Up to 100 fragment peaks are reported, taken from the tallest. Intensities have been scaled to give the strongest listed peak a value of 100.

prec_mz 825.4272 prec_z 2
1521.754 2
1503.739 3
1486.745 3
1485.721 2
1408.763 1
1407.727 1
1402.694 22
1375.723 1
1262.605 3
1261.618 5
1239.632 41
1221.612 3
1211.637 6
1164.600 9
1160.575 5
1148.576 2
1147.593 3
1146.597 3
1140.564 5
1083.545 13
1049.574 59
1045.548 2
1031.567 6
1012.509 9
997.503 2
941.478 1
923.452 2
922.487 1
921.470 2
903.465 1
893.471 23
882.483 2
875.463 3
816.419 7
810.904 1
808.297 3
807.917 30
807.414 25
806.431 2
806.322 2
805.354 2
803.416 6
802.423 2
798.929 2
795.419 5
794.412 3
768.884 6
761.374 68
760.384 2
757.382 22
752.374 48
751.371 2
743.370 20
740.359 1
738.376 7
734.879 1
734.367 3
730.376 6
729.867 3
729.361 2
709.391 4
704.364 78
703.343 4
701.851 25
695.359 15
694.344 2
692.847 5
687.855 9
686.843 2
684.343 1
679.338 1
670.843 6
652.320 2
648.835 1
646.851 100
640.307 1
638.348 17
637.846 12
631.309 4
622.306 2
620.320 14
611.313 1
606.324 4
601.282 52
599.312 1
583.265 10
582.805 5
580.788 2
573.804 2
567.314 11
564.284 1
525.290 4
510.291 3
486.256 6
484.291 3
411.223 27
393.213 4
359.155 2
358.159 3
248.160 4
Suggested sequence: IQ[Deamidated]DKN[Deamidated]RPSAAGVYTK (99%)
Calculated mass: 1648.8421 Da | Precursor error: -1.3 ppm | Backbone bonds with an ion: 13 of 14 | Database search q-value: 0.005 | Precursor neutral mass: 1648.840 Da
Marked peaks: 248.160 y2, 358.159 b3, 359.155 internal DKN[Deamidated], 393.213 y3-H2O, 411.223 y3, 486.256 b4, 510.291 y4, 525.290 y10²⁺, 567.314 y5, 573.804 y11-H2O²⁺, 582.805 y11²⁺, 601.282 b5, 611.313 b12-H2O²⁺, 620.320 b12²⁺, 637.846 y12-H2O²⁺, 638.348 y6, 646.851 y12²⁺, 692.847 b13-H2O²⁺, 695.359 y13-H2O²⁺, 701.851 b13²⁺, 704.364 y13²⁺, 709.391 y7, 740.359 b6-NH3, 743.370 b14-H2O²⁺, 752.374 b14²⁺, 757.382 b6, 768.884 y14²⁺, 816.419 prec-H2O²⁺, 875.463 y9-H2O, 893.471 y9, 923.452 b8-H2O, 1012.509 b9, 1031.567 y10-H2O, 1049.574 y10, 1083.545 b10, 1140.564 b11, 1146.597 y11-H2O, 1147.593 y11-H2O+i, 1164.600 y11, 1211.637 a12, 1221.612 b12-H2O, 1239.632 b12, 1402.694 b13, 1407.727 y13, 1485.721 b14-H2O, 1503.739 b14

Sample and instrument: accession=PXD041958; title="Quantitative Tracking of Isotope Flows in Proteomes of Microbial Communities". Protein digestion was performed with trypsin. Instrument and fragmentation method: LTQ Orbitrap Velos, CID.